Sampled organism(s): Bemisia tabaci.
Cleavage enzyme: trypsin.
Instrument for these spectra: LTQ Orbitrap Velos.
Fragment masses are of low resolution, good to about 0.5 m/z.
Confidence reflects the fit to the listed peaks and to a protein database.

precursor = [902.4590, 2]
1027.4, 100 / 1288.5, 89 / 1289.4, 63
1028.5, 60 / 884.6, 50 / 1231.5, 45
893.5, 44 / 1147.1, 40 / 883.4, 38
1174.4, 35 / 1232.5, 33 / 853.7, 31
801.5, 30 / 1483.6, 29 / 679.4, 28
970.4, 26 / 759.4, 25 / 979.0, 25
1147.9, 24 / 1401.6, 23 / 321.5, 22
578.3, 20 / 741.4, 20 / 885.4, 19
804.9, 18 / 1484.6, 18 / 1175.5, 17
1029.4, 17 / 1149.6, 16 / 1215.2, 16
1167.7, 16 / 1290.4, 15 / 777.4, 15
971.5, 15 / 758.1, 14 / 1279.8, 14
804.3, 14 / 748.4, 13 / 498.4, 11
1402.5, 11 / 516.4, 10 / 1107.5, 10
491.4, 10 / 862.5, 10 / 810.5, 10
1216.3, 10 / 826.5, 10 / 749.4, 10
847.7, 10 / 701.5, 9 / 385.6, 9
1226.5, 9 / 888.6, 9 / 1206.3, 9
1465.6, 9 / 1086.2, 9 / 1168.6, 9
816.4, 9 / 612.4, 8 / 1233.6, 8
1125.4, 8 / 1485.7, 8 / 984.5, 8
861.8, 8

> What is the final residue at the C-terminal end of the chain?
That is lysine (K).

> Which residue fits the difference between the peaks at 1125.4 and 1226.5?
Gap of 101.1 observed, consistent with residue mass 101.0 for threonine (T).

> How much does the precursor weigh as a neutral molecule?
Neutral mass: 1802.903 Da; formula: (m/z − 1.00728) × 2.

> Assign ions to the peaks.
578.3 -> y6, 679.4 -> y7 +T, 826.5 -> y8 +F, 883.4 -> y9 +G, 970.4 -> y10 +S, 1027.4 -> y11 +G, 1174.4 -> y12 +F, 1231.5 -> y13 +G, 1288.5 -> y14 +G, 1401.6 -> y15 +L, 701.5 -> y15^2+, 801.5 -> y17^2+ +SL, 777.4 -> b8, 1125.4 -> b12, 1226.5 -> b13 +T, 1483.6 -> b16 +SGI, 759.4 -> b8-H2O, 816.4 -> b9-H2O, 1107.5 -> b12-H2O, 1465.6 -> b16-H2O, 893.5 -> precursor-H2O^2+, 971.5 -> y10 iso1, 1028.5 -> y11 iso1, 1175.5 -> y12 iso1, 1232.5 -> y13 iso1, 1289.4 -> y14 iso1, 1402.5 -> y15 iso1, 1484.6 -> b16 iso1

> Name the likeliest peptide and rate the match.
TTSLLGGFGSGFTSGISSK, 99%

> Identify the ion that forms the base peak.
At m/z 1027.4 the ion is y11, which denotes the last 11 residues (GSGFTSGISSK), charge 1+.

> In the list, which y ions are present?
y6, y7, y8, y9, y10, y11, y12, y13, y14, y15 and y17.

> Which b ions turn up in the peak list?
b8, b12, b13 and b16.